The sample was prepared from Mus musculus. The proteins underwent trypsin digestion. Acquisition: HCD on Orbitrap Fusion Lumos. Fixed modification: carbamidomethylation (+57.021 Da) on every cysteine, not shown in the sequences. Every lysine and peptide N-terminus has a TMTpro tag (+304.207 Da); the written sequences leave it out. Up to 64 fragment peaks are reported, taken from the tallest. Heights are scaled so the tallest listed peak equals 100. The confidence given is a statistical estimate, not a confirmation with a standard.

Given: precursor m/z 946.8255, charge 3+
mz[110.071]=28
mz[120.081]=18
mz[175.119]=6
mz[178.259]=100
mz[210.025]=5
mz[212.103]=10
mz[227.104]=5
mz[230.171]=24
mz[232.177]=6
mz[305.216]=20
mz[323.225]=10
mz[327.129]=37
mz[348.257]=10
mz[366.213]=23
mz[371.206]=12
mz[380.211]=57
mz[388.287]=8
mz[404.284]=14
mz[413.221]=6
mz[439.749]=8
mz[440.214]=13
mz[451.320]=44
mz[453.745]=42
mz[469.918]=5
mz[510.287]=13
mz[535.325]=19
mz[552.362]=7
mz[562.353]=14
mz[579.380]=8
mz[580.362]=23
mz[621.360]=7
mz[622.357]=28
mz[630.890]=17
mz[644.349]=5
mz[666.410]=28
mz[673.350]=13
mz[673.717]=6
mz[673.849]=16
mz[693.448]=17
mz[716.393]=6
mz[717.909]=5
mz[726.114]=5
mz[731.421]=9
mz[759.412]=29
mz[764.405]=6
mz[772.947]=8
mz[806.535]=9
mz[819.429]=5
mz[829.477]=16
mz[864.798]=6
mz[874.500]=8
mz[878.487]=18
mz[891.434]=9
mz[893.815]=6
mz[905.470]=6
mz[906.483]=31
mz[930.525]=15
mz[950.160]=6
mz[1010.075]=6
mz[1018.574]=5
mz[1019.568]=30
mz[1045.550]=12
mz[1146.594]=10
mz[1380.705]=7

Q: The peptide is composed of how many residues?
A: 19 residues.

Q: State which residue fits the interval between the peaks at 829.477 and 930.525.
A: Peak-to-peak difference 101.048; matches threonine (T), residue mass 101.048.

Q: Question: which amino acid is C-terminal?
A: K = lysine.

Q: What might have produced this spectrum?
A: VMSHFLPNDLSFTDTYSQK
Est. probability: 0.99

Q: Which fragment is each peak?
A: 110.071 (immonium H) | 120.081 (immonium F) | 212.103 (int PN) | 305.216 (intact tag) | 327.129 (int PND) | 371.206 (b4-H2O++) | 380.211 (b4++) | 404.284 (b1) | 440.214 (int LPND) | 451.320 (y1) | 453.745 (b5++) | 510.287 (b6++) | 535.325 (b2) | 562.353 (y2-NH3) | 579.380 (y2) | 622.357 (b3) | 666.410 (y3) | 673.350 (b9++) | 673.849 (b9++ isotope) | 731.421 (a4) | 759.412 (b4) | 764.405 (b11-H2O++) | 829.477 (y4) | 878.487 (a5) | 906.483 (b5) | 930.525 (y5) | 1019.568 (b6) | 1045.550 (y6) | 1146.594 (y7) | 1380.705 (y9)

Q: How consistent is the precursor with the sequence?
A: We calculate m/z 946.8258, so the error is -0.3 ppm.